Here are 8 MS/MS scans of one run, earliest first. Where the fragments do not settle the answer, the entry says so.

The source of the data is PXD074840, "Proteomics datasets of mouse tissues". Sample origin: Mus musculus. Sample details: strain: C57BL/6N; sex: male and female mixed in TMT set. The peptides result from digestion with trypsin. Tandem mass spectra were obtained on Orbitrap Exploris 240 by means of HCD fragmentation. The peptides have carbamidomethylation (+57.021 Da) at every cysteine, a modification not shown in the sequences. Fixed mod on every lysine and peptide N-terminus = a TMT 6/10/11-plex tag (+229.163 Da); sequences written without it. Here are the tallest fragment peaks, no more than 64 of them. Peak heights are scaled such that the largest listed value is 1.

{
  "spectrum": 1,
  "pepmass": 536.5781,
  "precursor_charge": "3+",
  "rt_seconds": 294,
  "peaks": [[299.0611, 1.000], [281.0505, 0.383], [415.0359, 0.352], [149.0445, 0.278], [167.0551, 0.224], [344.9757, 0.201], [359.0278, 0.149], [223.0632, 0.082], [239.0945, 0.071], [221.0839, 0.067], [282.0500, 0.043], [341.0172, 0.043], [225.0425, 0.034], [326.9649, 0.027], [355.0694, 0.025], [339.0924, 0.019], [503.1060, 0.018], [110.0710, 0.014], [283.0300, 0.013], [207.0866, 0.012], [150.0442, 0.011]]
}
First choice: EQHGHDESM(+15.99)HR [0.60]
Labelled peaks: 110.07 is H immonium

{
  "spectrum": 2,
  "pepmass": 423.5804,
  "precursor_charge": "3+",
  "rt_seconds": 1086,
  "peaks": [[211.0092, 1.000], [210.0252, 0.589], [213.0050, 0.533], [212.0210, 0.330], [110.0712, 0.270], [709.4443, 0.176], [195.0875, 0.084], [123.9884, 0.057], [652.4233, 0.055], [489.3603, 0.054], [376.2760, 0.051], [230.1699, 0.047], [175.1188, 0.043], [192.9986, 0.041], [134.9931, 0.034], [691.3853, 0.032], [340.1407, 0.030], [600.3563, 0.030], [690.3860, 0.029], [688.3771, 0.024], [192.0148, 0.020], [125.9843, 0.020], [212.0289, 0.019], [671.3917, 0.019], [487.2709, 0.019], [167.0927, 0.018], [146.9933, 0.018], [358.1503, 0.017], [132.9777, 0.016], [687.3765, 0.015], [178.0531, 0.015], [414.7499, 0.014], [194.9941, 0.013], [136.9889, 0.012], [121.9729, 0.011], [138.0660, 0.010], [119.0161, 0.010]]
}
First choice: ENSGYLK [0.90]
Cleavages seen: 4 of 6
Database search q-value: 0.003
Stretches of unproven order: E1-S3
Labelled peaks: 376.28 is y_1 | 489.36 is y_2 | 652.42 is y_3 | 709.44 is y_4 | 230.17 is cleaved tag

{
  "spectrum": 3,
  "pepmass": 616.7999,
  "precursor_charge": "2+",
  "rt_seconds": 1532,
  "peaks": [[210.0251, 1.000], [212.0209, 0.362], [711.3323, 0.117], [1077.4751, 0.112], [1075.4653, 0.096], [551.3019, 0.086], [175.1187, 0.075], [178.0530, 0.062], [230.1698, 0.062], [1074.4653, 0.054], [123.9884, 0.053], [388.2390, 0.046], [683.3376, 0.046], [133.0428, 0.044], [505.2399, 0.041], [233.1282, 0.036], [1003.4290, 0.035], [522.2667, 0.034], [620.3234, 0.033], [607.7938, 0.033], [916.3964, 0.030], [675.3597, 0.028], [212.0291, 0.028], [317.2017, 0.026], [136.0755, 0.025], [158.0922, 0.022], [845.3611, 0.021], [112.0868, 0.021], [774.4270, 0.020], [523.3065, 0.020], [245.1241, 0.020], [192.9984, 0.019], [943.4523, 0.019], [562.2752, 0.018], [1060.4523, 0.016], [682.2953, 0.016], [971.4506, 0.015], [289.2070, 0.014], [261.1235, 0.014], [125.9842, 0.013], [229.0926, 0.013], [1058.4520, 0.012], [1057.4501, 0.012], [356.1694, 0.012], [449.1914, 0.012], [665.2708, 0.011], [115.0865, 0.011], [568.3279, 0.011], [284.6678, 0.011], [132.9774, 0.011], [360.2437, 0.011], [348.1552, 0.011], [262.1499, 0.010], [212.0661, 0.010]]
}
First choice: SAYCPYSR [0.99]
Cleavages seen: 6 of 7
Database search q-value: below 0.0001
Stretches of unproven order: P5-Y6
Labelled peaks: 175.12 is y_1 | 262.15 is y_2 | 522.27 is y_4 | 682.30 is y_5 | 845.36 is y_6 | 916.40 is y_7 | 317.20 is b_1 | 388.24 is b_2 | 551.30 is b_3 | 711.33 is b_4 | 971.45 is b_6 | 158.09 is y_1-NH3 | 245.12 is y_2-NH3 | 505.24 is y_4-NH3 | 665.27 is y_5-NH3 | 289.21 is a_1 | 360.24 is a_2 | 523.31 is a_3 | 683.34 is a_4 | 943.45 is a_6 | 607.79 is precursor-H2O^2 | 348.16 is int PYS | 112.09 is R-NH3 immonium | 133.04 is C(cam) immonium | 136.08 is Y immonium | 230.17 is cleaved tag

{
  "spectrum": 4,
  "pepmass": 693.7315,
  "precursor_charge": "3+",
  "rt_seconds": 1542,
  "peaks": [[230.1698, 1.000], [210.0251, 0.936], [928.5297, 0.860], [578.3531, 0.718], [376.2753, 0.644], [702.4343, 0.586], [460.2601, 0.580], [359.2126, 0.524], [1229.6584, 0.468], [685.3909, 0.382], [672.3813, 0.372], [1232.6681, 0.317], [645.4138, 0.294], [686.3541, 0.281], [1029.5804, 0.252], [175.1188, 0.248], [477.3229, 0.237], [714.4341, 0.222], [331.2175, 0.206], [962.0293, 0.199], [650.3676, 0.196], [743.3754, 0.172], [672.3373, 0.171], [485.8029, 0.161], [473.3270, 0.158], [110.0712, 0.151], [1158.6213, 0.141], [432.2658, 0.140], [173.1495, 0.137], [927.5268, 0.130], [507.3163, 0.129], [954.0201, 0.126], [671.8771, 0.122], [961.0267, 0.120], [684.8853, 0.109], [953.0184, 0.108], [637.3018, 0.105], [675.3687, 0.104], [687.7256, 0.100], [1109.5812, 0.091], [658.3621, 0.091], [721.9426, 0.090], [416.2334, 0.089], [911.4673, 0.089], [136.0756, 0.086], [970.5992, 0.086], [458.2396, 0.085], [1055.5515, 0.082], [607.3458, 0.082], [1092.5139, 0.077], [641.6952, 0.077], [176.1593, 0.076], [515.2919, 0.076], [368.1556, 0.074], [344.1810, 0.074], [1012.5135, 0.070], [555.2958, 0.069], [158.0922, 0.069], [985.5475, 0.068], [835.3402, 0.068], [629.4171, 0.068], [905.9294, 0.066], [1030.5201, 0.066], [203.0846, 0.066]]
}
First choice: YEDKDGKQPVGR [0.90]
Cleavages seen: 3 of 11
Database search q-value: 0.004
Stretches of unproven order: Y1-D3, K4-D5, G6-G11
Labelled peaks: 175.12 is y_1 | 970.60 is y_7 | 485.80 is y_7^2 | 721.94 is y_9^2 | 637.30 is b_3 | 1109.58 is b_5 | 555.30 is b_5^2 | 158.09 is y_1-NH3 | 687.73 is precursor-H2O^3 | 136.08 is Y immonium | 230.17 is cleaved tag

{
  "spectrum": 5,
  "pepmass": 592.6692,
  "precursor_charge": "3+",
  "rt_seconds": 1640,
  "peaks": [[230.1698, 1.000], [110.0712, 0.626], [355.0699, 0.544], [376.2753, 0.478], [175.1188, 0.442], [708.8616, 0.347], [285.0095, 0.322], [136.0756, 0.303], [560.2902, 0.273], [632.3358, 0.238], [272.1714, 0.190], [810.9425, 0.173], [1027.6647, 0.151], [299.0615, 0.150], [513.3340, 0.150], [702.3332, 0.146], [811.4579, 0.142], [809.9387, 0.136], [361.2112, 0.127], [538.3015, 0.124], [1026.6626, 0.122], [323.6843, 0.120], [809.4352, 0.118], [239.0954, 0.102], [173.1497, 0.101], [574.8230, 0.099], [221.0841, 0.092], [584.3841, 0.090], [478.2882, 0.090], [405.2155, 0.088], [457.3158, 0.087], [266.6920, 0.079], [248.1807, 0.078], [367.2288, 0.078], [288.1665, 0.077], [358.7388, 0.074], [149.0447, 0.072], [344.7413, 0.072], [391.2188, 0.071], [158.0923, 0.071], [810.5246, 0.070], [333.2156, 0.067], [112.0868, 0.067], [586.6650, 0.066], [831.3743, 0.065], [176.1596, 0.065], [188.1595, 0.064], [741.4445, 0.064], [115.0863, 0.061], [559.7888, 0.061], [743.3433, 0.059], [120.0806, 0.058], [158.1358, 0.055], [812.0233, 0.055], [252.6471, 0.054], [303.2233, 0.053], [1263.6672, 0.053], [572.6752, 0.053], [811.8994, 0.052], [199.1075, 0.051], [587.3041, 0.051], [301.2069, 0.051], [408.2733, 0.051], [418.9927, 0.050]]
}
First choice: KEVSMDDHK [0.70]; else KEVAM(+15.99)DDHK [0.30]
Labelled peaks for the first candidate: 376.28 is y_1 | 513.33 is y_2 | 358.74 is b_2^2 | 408.27 is b_3^2 | 574.82 is b_6^2 | 1263.67 is b_7 | 632.34 is b_7^2 | 586.67 is precursor-H2O^3 | 110.07 is H immonium | 230.17 is cleaved tag

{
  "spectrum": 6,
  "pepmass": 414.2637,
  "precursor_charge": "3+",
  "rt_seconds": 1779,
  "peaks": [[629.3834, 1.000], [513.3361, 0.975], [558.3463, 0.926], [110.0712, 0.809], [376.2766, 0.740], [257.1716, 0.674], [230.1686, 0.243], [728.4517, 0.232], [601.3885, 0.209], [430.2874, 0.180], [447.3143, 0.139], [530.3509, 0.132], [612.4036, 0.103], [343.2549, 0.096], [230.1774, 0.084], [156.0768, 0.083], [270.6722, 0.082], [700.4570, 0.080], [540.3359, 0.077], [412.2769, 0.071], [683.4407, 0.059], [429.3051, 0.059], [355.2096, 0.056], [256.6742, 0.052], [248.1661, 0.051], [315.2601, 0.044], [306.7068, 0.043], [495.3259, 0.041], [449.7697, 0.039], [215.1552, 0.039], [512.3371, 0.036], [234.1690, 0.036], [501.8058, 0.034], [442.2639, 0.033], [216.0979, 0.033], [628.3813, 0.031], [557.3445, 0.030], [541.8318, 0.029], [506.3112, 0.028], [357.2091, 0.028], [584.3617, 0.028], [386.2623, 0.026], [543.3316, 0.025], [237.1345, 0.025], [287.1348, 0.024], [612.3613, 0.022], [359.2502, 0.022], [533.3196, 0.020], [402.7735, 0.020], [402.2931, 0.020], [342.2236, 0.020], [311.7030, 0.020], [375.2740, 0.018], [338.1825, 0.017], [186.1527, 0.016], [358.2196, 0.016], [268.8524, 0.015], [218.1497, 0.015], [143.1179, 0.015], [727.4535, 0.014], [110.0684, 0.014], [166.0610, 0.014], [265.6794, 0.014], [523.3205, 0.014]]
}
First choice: LSQAVHK [0.99]
Cleavages seen: 6 of 6
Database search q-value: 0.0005
Stretches of unproven order: none
Labelled peaks: 376.28 is y_1 | 513.34 is y_2 | 257.17 is y_2^2 | 612.40 is y_3 | 306.71 is y_3^2 | 683.44 is y_4 | 342.22 is y_4^2 | 449.77 is y_6^2 | 343.25 is b_1 | 430.29 is b_2 | 558.35 is b_3 | 629.38 is b_4 | 728.45 is b_5 | 359.25 is y_1-NH3 | 495.33 is y_2-H2O | 412.28 is b_2-H2O | 540.34 is b_3-H2O | 612.36 is b_4-NH3 | 315.26 is a_1 | 402.29 is a_2 | 530.35 is a_3 | 601.39 is a_4 | 700.46 is a_5 | 216.10 is int SQ | 237.13 is int VH | 287.13 is int SQA | 110.07 is H immonium | 230.17 is cleaved tag

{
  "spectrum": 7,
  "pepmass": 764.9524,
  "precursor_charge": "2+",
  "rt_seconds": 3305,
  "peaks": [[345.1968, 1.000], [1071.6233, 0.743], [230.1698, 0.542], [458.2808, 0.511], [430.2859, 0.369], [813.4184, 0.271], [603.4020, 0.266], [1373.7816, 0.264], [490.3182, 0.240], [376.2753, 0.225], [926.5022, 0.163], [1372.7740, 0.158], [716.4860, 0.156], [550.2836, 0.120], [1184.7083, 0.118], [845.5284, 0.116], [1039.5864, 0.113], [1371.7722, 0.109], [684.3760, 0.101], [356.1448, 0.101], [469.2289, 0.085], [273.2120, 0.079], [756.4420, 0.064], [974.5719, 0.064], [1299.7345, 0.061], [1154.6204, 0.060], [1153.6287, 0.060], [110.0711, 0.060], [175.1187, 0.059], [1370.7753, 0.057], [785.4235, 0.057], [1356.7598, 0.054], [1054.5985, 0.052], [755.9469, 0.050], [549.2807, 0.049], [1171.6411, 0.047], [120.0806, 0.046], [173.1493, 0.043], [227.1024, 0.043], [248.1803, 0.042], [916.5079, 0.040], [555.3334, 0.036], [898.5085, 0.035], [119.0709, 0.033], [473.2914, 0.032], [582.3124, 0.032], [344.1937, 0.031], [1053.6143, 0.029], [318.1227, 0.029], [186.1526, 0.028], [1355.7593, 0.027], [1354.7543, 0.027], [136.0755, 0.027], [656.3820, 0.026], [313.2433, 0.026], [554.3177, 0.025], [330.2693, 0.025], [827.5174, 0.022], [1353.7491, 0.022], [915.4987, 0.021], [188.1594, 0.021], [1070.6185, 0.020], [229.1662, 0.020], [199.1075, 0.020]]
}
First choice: DIPEEILNK [0.99]
Cleavages seen: 8 of 8
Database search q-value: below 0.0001
Stretches of unproven order: none
Labelled peaks: 376.28 is y_1 | 490.32 is y_2 | 603.40 is y_3 | 716.49 is y_4 | 845.53 is y_5 | 974.57 is y_6 | 1071.62 is y_7 | 1184.71 is y_8 | 345.20 is b_1 | 458.28 is b_2 | 555.33 is b_3 | 684.38 is b_4 | 813.42 is b_5 | 926.50 is b_6 | 1039.59 is b_7 | 1153.63 is b_8 | 473.29 is y_2-NH3 | 827.52 is y_5-H2O | 1053.61 is y_7-H2O | 1054.60 is y_7-NH3 | 430.29 is a_2 | 656.38 is a_4 | 785.42 is a_5 | 898.51 is a_6 | 755.95 is precursor-H2O^2 | 756.44 is precursor-NH3^2 | 199.11 is int PE-CO | 227.10 is int PE | 356.14 is int PEE | 469.23 is int IPEE | 582.31 is int PEEIL | 230.17 is cleaved tag

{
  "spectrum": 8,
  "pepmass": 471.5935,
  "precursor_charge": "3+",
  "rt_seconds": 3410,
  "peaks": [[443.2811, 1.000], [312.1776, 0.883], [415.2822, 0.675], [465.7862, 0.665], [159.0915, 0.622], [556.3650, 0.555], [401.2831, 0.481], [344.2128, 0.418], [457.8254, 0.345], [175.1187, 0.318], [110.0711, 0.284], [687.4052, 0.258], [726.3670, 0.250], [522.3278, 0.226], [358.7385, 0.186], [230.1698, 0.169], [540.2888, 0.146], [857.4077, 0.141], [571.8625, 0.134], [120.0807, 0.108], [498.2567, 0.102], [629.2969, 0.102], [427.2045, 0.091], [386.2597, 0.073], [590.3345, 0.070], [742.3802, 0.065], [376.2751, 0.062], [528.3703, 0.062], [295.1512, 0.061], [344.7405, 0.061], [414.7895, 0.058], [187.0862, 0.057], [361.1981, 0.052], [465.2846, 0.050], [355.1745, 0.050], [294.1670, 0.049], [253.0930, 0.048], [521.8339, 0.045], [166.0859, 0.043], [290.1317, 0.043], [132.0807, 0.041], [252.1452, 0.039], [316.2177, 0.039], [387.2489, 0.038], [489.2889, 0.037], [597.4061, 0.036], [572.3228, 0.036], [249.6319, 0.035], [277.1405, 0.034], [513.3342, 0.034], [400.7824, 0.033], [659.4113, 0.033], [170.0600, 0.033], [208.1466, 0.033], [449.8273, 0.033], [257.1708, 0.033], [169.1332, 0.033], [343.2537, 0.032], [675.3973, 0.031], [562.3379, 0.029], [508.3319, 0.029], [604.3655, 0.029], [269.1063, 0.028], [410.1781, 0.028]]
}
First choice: NVIMWLDHR [0.99]
Cleavages seen: 8 of 8
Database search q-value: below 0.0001
Stretches of unproven order: none
Labelled peaks: 175.12 is y_1 | 312.18 is y_2 | 427.20 is y_3 | 540.29 is y_4 | 726.37 is y_5 | 857.41 is y_6 | 344.21 is b_1 | 443.28 is b_2 | 556.37 is b_3 | 687.41 is b_4 | 294.17 is y_2-H2O | 295.15 is y_2-NH3 | 410.18 is y_3-NH3 | 355.17 is y_5-NH3^2 | 316.22 is a_1 | 415.28 is a_2 | 528.37 is a_3 | 659.41 is a_4 | 253.09 is int DH | 110.07 is H immonium | 159.09 is W immonium | 230.17 is cleaved tag